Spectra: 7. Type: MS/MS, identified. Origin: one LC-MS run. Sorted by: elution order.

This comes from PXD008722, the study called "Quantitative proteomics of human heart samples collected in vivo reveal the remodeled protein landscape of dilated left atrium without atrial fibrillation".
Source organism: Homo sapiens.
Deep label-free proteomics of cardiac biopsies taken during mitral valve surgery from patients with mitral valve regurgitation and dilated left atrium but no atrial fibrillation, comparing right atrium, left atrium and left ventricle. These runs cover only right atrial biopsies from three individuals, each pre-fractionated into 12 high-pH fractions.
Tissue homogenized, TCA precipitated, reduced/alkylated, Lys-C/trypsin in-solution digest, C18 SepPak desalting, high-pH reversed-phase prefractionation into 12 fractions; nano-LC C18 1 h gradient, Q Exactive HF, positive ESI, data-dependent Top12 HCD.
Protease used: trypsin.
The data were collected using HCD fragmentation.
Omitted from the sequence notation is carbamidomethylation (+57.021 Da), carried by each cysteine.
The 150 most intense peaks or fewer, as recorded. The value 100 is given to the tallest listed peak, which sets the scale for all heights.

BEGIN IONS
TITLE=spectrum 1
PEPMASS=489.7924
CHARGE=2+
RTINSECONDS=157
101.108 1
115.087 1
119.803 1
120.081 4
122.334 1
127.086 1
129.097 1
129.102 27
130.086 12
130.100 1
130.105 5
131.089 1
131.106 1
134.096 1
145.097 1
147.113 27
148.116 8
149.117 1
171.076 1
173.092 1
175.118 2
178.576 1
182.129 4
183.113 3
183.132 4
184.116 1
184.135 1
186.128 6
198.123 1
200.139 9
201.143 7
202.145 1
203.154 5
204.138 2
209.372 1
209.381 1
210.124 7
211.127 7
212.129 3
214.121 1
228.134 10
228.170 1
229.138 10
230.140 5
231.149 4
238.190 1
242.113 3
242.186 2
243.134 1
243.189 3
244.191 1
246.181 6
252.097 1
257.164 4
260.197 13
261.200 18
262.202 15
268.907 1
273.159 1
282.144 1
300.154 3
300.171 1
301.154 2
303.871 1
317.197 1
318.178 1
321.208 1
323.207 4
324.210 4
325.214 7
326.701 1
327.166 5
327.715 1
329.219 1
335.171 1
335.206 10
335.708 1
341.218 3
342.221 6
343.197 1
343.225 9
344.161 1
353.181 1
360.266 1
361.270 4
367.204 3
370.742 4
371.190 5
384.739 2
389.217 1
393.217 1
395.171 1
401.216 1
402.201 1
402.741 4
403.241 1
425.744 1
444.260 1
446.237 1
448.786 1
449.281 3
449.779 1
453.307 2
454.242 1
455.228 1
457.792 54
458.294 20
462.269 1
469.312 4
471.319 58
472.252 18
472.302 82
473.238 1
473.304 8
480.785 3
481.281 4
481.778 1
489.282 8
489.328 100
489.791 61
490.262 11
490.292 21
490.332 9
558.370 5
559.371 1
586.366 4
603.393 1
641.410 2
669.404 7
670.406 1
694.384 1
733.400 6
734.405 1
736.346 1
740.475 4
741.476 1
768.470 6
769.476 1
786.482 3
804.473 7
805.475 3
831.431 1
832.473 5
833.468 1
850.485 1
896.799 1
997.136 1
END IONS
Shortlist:
1) KRTTVM[Oxidation]VK	90%
Theoretical neutral mass: 977.5692 Da
Bonds covered: 5 of 7
Neutral mass: 977.570 Da
Peaks accounted for: 147.113 (y1); 246.181 (y2); 393.217 (y3); 694.384 (y6); 850.485 (y7); 425.744 (y7^2+); 586.366 (b5); 733.400 (b6); 367.204 (b6^2+); 832.473 (b7); 129.102 (y1-H2O); 130.086 (y1-NH3); 228.170 (y2-H2O); 329.219 (y3-CH4SO); 786.482 (y7-CH4SO); 669.404 (b6-CH4SO); 768.470 (b7-CH4SO); 101.108 (a1); 558.370 (a5); 804.473 (a7); 457.792 (prec-CH4SO^2+); 480.785 (prec-H2O^2+); 481.281 (prec-NH3^2+); 489.791 (prec^2+); 130.105 (y1-H2O iso1); 131.089 (y1-NH3 iso1); 148.116 (y1 iso1); 149.117 (y1 iso2); 458.294 (prec-CH4SO^2+ iso1); 481.778 (prec-NH3^2+ iso1); 490.292 (prec^2+ iso1); 559.371 (a5 iso1); 670.406 (b6-CH4SO iso1); 734.405 (b6 iso1); 769.476 (b7-CH4SO iso1); 805.475 (a7 iso1)

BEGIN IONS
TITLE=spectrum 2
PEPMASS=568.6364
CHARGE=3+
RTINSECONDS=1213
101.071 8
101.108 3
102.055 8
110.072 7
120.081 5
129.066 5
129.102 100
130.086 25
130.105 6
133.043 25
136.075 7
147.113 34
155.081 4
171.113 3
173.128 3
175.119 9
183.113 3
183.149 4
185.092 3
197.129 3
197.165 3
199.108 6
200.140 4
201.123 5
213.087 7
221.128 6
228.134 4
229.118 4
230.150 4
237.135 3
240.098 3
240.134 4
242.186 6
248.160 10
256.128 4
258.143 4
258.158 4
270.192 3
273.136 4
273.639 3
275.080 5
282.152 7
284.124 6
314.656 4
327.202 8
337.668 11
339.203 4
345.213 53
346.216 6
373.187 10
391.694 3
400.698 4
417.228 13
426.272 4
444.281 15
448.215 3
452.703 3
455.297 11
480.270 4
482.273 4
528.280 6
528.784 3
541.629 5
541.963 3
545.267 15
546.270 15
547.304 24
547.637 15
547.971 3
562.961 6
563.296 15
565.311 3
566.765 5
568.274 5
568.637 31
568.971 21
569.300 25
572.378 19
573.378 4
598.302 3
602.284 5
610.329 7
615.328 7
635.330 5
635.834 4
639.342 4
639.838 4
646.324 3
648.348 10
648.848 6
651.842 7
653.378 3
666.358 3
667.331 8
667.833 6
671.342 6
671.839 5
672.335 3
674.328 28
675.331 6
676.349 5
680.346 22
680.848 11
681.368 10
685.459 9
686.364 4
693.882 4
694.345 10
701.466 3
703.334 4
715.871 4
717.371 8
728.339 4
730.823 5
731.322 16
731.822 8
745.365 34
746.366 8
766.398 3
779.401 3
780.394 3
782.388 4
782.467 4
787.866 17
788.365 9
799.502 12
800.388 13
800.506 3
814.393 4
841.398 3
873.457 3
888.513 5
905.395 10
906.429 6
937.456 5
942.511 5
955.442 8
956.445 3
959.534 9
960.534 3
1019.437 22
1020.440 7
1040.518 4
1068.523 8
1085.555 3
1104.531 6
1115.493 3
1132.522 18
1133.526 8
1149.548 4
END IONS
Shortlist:
1) RLM[Oxidation]EQACNIKVPTK	99%
Theoretical neutral mass: 1702.8858 Da
Bonds covered: 11 of 13
Neutral mass: 1702.887 Da
Peaks accounted for: 147.113 (y1); 248.160 (y2); 345.213 (y3); 444.281 (y4); 572.378 (y5); 685.459 (y6); 799.502 (y7); 959.534 (y8); 480.270 (y8^2+); 270.192 (b2); 417.228 (b3); 674.328 (b5); 337.668 (b5^2+); 745.365 (b6); 373.187 (b6^2+); 905.395 (b7); 1019.437 (b8); 1132.522 (b9); 566.765 (b9^2+); 680.346 (b11^2+); 779.401 (b13^2+); 129.102 (y1-H2O); 130.086 (y1-NH3); 230.150 (y2-H2O); 327.202 (y3-H2O); 426.272 (y4-H2O); 942.511 (y8-NH3); 635.330 (y11-H2O^2+); 482.273 (b4-CH4SO); 610.329 (b5-CH4SO); 681.368 (b6-CH4SO); 728.339 (b6-NH3); 841.398 (b7-CH4SO); 955.442 (b8-CH4SO); 1068.523 (b9-CH4SO); 1115.493 (b9-NH3); 671.342 (b11-H2O^2+); 717.371 (a6); 1104.531 (a9); 547.304 (prec-CH4SO^3+); 562.961 (prec-NH3^3+); 568.637 (prec^3+); 171.113 (internal-PT-CO); 197.129 (internal-VP); 199.108 (internal-PT); 200.140 (internal-NI-CO); 228.134 (internal-NI); 242.186 (internal-IK); 275.080 (internal-CN); 455.297 (internal-NIKV); 101.071 (immonium Q); 101.108 (immonium K); 102.055 (immonium E); 133.043 (immonium C(cam)); 130.105 (y1-H2O iso1); 346.216 (y3 iso1); 547.637 (prec-CH4SO^3+ iso1); 547.971 (prec-CH4SO^3+ iso2); 568.971 (prec^3+ iso1); 569.300 (prec^3+ iso2); 573.378 (y5 iso1); 635.834 (y11-H2O^2+ iso1); 671.839 (b11-H2O^2+ iso1); 672.335 (b11-H2O^2+ iso2); 675.331 (b5 iso1); 680.848 (b11^2+ iso1); 746.366 (b6 iso1); 800.506 (y7 iso1); 956.445 (b8-CH4SO iso1); 960.534 (y8 iso1); 1020.440 (b8 iso1); 1133.526 (b9 iso1)

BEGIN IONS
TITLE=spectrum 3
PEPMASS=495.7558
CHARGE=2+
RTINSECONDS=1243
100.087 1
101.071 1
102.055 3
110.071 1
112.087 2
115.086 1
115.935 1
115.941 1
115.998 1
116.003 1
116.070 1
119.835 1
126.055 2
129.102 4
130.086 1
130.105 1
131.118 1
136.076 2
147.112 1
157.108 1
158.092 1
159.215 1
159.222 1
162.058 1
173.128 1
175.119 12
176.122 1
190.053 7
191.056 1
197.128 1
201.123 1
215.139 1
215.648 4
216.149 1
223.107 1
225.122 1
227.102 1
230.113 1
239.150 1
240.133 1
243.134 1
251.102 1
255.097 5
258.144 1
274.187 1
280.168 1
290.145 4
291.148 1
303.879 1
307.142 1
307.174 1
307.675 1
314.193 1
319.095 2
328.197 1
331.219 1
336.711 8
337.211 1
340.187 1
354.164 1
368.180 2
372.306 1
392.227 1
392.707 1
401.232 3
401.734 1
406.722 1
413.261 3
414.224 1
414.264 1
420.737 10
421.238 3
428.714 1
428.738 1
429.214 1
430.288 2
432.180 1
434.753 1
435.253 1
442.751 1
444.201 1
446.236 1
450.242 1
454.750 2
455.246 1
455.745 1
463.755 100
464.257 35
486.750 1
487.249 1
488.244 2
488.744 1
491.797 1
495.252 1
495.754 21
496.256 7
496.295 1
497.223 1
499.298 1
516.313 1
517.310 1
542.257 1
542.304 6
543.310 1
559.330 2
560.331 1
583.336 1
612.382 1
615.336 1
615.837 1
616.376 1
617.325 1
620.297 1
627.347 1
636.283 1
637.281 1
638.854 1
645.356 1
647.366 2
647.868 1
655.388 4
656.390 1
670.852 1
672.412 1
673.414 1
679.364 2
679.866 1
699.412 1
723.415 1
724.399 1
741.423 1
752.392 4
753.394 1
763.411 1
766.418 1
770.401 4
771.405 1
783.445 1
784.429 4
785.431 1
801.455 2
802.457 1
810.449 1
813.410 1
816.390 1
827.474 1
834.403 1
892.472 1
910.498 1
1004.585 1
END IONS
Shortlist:
1) [Acetyl]-M[Oxidation]ELEVRR	99%
Theoretical neutral mass: 989.4964 Da
Bonds covered: 6 of 6
Neutral mass: 989.497 Da
Peaks accounted for: 175.119 (y1); 331.219 (y2); 430.288 (y3); 559.330 (y4); 280.168 (y4^2+); 672.412 (y5); 336.711 (y5^2+); 801.455 (y6); 401.232 (y6^2+); 190.053 (b1); 319.095 (b2); 432.180 (b3); 816.390 (b6); 157.108 (y1-H2O); 158.092 (y1-NH3); 314.193 (y2-NH3); 413.261 (y3-NH3); 542.304 (y4-NH3); 655.388 (y5-NH3); 328.197 (y5-NH3^2+); 783.445 (y6-H2O); 784.429 (y6-NH3); 392.227 (y6-H2O^2+); 255.097 (b2-CH4SO); 368.180 (b3-CH4SO); 497.223 (b4-CH4SO); 752.392 (b6-CH4SO); 162.058 (a1); 463.755 (prec-CH4SO^2+); 486.750 (prec-H2O^2+); 495.754 (prec^2+); 102.055 (immonium E); 112.087 (immonium R-NH3); 176.122 (y1 iso1); 191.056 (b1 iso1); 337.211 (y5^2+ iso1); 401.734 (y6^2+ iso1); 414.264 (y3-NH3 iso1); 464.257 (prec-CH4SO^2+ iso1); 487.249 (prec-H2O^2+ iso1); 496.256 (prec^2+ iso1); 543.310 (y4-NH3 iso1); 560.331 (y4 iso1); 656.390 (y5-NH3 iso1); 673.414 (y5 iso1); 753.394 (b6-CH4SO iso1); 785.431 (y6-NH3 iso1); 802.457 (y6 iso1)

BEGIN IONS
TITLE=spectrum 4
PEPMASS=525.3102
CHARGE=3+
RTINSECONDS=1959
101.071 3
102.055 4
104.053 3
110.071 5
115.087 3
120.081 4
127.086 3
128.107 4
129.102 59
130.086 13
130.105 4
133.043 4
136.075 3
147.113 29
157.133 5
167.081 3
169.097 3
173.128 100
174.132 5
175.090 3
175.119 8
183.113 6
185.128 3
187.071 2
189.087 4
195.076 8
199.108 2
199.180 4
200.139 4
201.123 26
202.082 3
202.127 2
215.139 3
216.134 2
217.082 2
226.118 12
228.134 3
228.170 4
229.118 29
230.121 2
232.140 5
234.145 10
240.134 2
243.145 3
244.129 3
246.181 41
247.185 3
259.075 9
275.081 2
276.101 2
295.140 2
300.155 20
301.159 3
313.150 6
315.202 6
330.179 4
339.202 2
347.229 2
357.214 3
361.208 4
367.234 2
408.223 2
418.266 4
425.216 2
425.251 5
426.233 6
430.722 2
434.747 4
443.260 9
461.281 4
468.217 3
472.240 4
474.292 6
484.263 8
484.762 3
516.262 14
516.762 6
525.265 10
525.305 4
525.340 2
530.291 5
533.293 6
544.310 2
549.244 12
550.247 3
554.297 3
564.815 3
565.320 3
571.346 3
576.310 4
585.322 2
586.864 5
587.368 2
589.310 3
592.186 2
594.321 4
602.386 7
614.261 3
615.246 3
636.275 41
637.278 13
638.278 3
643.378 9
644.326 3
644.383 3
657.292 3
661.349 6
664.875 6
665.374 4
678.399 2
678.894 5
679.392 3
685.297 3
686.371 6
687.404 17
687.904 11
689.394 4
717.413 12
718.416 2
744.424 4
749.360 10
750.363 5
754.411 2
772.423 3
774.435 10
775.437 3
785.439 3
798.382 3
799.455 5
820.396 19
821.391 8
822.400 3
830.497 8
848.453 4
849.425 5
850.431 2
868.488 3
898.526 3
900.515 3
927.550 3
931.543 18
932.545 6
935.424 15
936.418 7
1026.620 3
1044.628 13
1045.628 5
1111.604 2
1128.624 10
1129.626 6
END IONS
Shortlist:
1) SLSNKLTLDKLDVK	99%
Theoretical neutral mass: 1572.9087 Da
Bonds covered: 11 of 13
Neutral mass: 1572.909 Da
Peaks accounted for: 147.113 (y1); 246.181 (y2); 361.208 (y3); 474.292 (y4); 602.386 (y5); 717.413 (y6); 830.497 (y7); 931.543 (y8); 1044.628 (y9); 586.864 (y10^2+); 687.404 (y12^2+); 201.123 (b2); 530.291 (b5); 643.378 (b6); 744.424 (b7); 664.875 (b12^2+); 129.102 (y1-H2O); 130.086 (y1-NH3); 228.170 (y2-H2O); 1026.620 (y9-H2O); 678.399 (y12-H2O^2+); 678.894 (y12-NH3^2+); 183.113 (b2-H2O); 173.128 (a2); 525.305 (prec^3+); 330.179 (internal-SNK); 357.214 (internal-LDK); 443.260 (internal-LSNK); 472.240 (internal-DKLD); 130.105 (y1-H2O iso1); 174.132 (a2 iso1); 202.127 (b2 iso1); 247.185 (y2 iso1); 587.368 (y10^2+ iso1); 644.383 (b6 iso1); 665.374 (b12^2+ iso1); 679.392 (y12-NH3^2+ iso1); 687.904 (y12^2+ iso1); 718.416 (y6 iso1); 932.545 (y8 iso1); 1045.628 (y9 iso1)

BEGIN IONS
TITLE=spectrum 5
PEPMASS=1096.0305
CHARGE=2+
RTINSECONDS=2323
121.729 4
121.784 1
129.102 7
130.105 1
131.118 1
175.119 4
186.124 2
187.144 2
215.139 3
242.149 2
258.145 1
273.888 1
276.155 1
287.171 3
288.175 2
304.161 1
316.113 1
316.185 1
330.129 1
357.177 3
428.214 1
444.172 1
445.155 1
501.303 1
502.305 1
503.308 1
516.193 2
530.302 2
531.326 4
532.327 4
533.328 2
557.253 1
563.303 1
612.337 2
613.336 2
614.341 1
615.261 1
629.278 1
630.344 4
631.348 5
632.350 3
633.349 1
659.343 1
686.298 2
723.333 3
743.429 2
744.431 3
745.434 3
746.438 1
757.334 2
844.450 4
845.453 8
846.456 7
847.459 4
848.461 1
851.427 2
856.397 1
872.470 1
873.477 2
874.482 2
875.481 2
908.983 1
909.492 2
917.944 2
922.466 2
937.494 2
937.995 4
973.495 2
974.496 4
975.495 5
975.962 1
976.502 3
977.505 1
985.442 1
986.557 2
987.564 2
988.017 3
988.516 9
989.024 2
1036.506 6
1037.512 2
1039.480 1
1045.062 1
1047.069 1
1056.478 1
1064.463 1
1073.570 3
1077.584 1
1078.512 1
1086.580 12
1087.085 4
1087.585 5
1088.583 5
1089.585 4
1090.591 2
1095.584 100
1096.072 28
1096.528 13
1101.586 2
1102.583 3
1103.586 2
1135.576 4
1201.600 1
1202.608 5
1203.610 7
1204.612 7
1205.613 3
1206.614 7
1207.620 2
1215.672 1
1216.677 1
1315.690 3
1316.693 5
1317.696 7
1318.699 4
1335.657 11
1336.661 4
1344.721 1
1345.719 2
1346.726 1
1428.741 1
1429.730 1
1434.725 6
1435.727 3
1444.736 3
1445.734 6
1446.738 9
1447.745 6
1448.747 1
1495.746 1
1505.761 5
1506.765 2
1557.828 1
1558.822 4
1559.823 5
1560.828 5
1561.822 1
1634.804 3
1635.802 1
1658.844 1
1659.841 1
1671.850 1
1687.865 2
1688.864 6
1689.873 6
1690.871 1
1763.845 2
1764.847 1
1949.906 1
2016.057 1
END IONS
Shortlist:
1) LQDAEEAVEAVNAKCSSLEK	99%
Theoretical neutral mass: 2190.0474 Da
Bonds covered: 16 of 19
Neutral mass: 2190.046 Da
Peaks accounted for: 276.155 (y2); 563.303 (y5); 723.333 (y6); 851.427 (y7); 922.466 (y8); 1036.506 (y9); 1135.576 (y10); 1206.614 (y11); 1335.657 (y12); 1434.725 (y13); 1505.761 (y14); 1634.804 (y15); 1763.845 (y16); 917.944 (y17^2+); 1949.906 (y18); 1039.480 (y19^2+); 242.149 (b2); 357.177 (b3); 428.214 (b4); 557.253 (b5); 686.298 (b6); 757.334 (b7); 856.397 (b8); 985.442 (b9); 1056.478 (b10); 129.102 (y1-H2O); 258.145 (y2-H2O); 316.113 (internal-DAE); 330.129 (internal-AEE); 444.172 (internal-QDAE); 445.155 (internal-DAEE); 130.105 (y1-H2O iso1); 1037.512 (y9 iso1); 1207.620 (y11 iso1); 1336.661 (y12 iso1); 1435.727 (y13 iso1); 1506.765 (y14 iso1); 1635.802 (y15 iso1); 1764.847 (y16 iso1)

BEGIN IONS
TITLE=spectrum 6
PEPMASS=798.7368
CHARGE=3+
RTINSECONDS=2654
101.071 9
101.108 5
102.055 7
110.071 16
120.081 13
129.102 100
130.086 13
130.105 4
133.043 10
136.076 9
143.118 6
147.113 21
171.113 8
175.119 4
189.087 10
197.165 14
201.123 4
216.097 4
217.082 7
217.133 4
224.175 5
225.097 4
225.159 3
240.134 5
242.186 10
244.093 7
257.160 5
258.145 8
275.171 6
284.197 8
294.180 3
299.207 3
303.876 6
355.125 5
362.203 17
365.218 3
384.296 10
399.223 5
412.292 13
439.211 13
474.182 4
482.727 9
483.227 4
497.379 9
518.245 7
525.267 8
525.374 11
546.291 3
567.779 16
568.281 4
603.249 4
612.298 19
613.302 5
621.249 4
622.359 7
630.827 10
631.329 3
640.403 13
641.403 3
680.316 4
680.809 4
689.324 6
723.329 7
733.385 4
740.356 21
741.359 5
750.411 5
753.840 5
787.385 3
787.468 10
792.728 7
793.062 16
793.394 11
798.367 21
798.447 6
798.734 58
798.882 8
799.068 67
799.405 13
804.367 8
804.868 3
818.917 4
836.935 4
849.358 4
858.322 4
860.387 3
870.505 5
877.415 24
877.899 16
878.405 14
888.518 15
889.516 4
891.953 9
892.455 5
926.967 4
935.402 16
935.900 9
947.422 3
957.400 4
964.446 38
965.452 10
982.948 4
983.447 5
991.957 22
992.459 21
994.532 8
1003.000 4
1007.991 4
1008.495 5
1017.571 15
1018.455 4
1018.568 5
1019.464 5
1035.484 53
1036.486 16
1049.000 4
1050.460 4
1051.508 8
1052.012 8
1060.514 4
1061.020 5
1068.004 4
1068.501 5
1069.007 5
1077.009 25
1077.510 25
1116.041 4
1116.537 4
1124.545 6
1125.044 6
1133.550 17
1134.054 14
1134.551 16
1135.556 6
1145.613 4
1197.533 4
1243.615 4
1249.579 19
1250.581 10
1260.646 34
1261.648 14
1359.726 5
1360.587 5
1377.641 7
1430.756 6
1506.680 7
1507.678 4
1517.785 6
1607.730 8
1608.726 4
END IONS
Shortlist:
1) KLGILDFTEQDVASHQSYSQK	99%
Theoretical neutral mass: 2393.1863 Da
Bonds covered: 20 of 20
Neutral mass: 2393.189 Da
Peaks accounted for: 147.113 (y1); 275.171 (y2); 362.203 (y3); 525.267 (y4); 612.298 (y5); 740.356 (y6); 877.415 (y7); 439.211 (y7^2+); 964.446 (y8); 482.727 (y8^2+); 1035.484 (y9); 518.245 (y9^2+); 567.779 (y10^2+); 1249.579 (y11); 1377.641 (y12); 689.324 (y12^2+); 1506.680 (y13); 753.840 (y13^2+); 1607.730 (y14); 804.367 (y14^2+); 877.899 (y15^2+); 991.957 (y17^2+); 1077.009 (y19^2+); 1133.550 (y20^2+); 242.186 (b2); 299.207 (b3); 412.292 (b4); 525.374 (b5); 640.403 (b6); 787.468 (b7); 888.518 (b8); 1145.613 (b10); 1260.646 (b11); 630.827 (b11^2+); 1359.726 (b12); 1430.756 (b13); 1517.785 (b14); 891.953 (b16^2+); 1060.514 (b19^2+); 1124.545 (b20^2+); 129.102 (y1-H2O); 130.086 (y1-NH3); 257.160 (y2-H2O); 258.145 (y2-NH3); 723.329 (y6-NH3); 860.387 (y7-NH3); 947.422 (y8-NH3); 1018.455 (y9-NH3); 680.316 (y12-H2O^2+); 680.809 (y12-NH3^2+); 982.948 (y17-H2O^2+); 1068.004 (y19-H2O^2+); 224.175 (b2-H2O); 225.159 (b2-NH3); 870.505 (b8-H2O); 1243.615 (b11-NH3); 818.917 (b15-H2O^2+); 1007.991 (b18-H2O^2+); 1051.508 (b19-H2O^2+); 101.108 (a1); 384.296 (a4); 497.379 (a5); 792.728 (prec-H2O^3+); 793.062 (prec-NH3^3+); 798.734 (prec^3+); 143.118 (internal-LG-CO); 171.113 (internal-LG); 216.097 (internal-QS); 225.097 (internal-SH); 244.093 (internal-QD); 284.197 (internal-LGI); 399.223 (internal-GILD); 474.182 (internal-TEQD); 101.071 (immonium Q); 102.055 (immonium E); 110.071 (immonium H); 120.081 (immonium F); 136.076 (immonium Y); 130.105 (y1-H2O iso1); 483.227 (y8^2+ iso1); 568.281 (y10^2+ iso1); 613.302 (y5 iso1); 631.329 (b11^2+ iso1); 641.403 (b6 iso1); 741.359 (y6 iso1); 793.394 (prec-NH3^3+ iso1); 799.068 (prec^3+ iso1); 799.405 (prec^3+ iso2); 804.868 (y14^2+ iso1); 878.405 (y15^2+ iso1); 889.516 (b8 iso1); 892.455 (b16^2+ iso1); 965.452 (y8 iso1); 983.447 (y17-H2O^2+ iso1); 992.459 (y17^2+ iso1); 1008.495 (b18-H2O^2+ iso1); 1019.464 (y9-NH3 iso1); 1036.486 (y9 iso1); 1052.012 (b19-H2O^2+ iso1); 1061.020 (b19^2+ iso1); 1068.501 (y19-H2O^2+ iso1); 1069.007 (y19-H2O^2+ iso2); 1077.510 (y19^2+ iso1); 1125.044 (b20^2+ iso1); 1134.054 (y20^2+ iso1); 1134.551 (y20^2+ iso2); 1250.581 (y11 iso1); 1261.648 (b11 iso1); 1507.678 (y13 iso1); 1608.726 (y14 iso1)

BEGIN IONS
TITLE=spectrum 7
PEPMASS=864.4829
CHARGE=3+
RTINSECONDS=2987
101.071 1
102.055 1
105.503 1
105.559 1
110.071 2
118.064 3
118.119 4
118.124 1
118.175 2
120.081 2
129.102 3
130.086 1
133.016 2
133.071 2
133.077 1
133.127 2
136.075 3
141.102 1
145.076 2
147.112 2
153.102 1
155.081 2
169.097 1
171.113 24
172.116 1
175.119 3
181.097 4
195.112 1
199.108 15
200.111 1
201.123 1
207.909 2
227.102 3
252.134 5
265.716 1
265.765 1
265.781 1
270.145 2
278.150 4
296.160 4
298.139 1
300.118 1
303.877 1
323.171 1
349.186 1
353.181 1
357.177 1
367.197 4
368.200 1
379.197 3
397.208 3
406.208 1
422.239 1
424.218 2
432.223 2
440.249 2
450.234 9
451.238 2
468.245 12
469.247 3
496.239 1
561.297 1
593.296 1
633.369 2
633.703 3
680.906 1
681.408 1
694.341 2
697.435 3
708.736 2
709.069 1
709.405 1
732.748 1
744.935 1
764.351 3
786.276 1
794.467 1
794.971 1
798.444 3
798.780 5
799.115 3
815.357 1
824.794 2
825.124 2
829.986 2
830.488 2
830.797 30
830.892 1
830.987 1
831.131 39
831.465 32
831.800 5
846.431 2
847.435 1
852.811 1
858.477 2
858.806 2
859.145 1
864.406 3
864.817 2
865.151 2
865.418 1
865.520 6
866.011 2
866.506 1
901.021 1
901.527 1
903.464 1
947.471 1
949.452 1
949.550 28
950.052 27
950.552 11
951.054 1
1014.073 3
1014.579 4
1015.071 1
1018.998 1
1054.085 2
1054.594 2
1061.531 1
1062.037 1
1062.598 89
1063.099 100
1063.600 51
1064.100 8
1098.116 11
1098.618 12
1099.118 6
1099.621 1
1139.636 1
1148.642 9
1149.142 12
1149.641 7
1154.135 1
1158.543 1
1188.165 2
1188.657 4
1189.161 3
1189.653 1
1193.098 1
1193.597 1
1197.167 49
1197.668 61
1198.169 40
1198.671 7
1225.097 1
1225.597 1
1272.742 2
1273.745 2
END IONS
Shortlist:
1) TPPTAPEPAAAVQAPLPREPLALAGR	99%
Theoretical neutral mass: 2590.4231 Da
Bonds covered: 14 of 25
Neutral mass: 2590.427 Da
Peaks accounted for: 175.119 (y1); 697.435 (y7); 680.906 (y13^2+); 744.935 (y14^2+); 794.467 (y15^2+); 829.986 (y16^2+); 901.021 (y18^2+); 949.550 (y19^2+); 1014.073 (y20^2+); 1062.598 (y21^2+); 1098.116 (y22^2+); 1148.642 (y23^2+); 1197.167 (y24^2+); 798.444 (y24^3+); 830.797 (y25^3+); 199.108 (b2); 296.160 (b3); 397.208 (b4); 468.245 (b5); 694.341 (b7); 1272.742 (y12-NH3); 1054.085 (y21-NH3^2+); 1139.636 (y23-H2O^2+); 1188.165 (y24-H2O^2+); 1188.657 (y24-NH3^2+); 181.097 (b2-H2O); 278.150 (b3-H2O); 379.197 (b4-H2O); 450.234 (b5-H2O); 171.113 (a2); 440.249 (a5); 858.477 (prec-H2O^3+); 141.102 (internal-AP-CO); 169.097 (internal-AP); 195.112 (internal-PP); 227.102 (internal-PE); 252.134 (internal-PTA-H2O); 270.145 (internal-PTA); 298.139 (internal-APE); 367.197 (internal-PPTA); 496.239 (internal-PTAPE); 593.296 (internal-PPTAPE); 101.071 (immonium Q); 102.055 (immonium E); 172.116 (a2 iso1); 200.111 (b2 iso1); 368.200 (internal-PPTA iso1); 451.238 (b5-H2O iso1); 469.247 (b5 iso1); 681.408 (y13^2+ iso1); 794.971 (y15^2+ iso1); 798.780 (y24^3+ iso1); 799.115 (y24^3+ iso2); 830.488 (y16^2+ iso1); 830.987 (y16^2+ iso2); 831.131 (y25^3+ iso1); 831.465 (y25^3+ iso2); 831.800 (y25^3+ iso3); 858.806 (prec-H2O^3+ iso1); 859.145 (prec-H2O^3+ iso2); 901.527 (y18^2+ iso1); 950.052 (y19^2+ iso1); 950.552 (y19^2+ iso2); 951.054 (y19^2+ iso3); 1014.579 (y20^2+ iso1); 1015.071 (y20^2+ iso2); 1054.594 (y21-NH3^2+ iso1); 1063.099 (y21^2+ iso1); 1063.600 (y21^2+ iso2); 1064.100 (y21^2+ iso3); 1098.618 (y22^2+ iso1); 1099.118 (y22^2+ iso2); 1099.621 (y22^2+ iso3); 1149.142 (y23^2+ iso1); 1149.641 (y23^2+ iso2); 1189.161 (y24-NH3^2+ iso1); 1189.653 (y24-NH3^2+ iso2); 1197.668 (y24^2+ iso1); 1198.169 (y24^2+ iso2); 1198.671 (y24^2+ iso3); 1273.745 (y12-NH3 iso1)